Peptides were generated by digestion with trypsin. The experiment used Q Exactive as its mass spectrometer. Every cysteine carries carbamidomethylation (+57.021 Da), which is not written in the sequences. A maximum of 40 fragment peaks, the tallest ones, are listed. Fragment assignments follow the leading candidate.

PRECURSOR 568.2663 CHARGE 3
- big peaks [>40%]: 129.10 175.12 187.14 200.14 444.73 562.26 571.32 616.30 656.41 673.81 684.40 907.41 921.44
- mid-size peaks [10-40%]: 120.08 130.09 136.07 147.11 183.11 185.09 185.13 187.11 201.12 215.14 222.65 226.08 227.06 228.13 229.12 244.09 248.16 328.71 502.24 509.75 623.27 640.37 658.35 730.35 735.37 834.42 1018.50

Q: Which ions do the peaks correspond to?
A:
673.81  y(11)^2+
616.30  y(10)^2+
562.26  precursor-18^3+
444.73  y(7)^2+
175.12  y(1)
502.24  y(8)^2+
730.35  y(12)^2+
222.65  y(3)^2+
226.08  b(2)-18
244.09  b(2)
227.06  b(2)-17

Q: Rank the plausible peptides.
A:
1) QDIDVEDEEADLRR (confidence 99%)
Probably mixed in: ALRETLPSEQDLTTK (3+), giving y(1) 147.11, b(2) 185.13, y(2) 248.16, b(5) 571.32, b(6) 684.40, y(7) 834.42, y(8) 921.44, y(9) 1018.50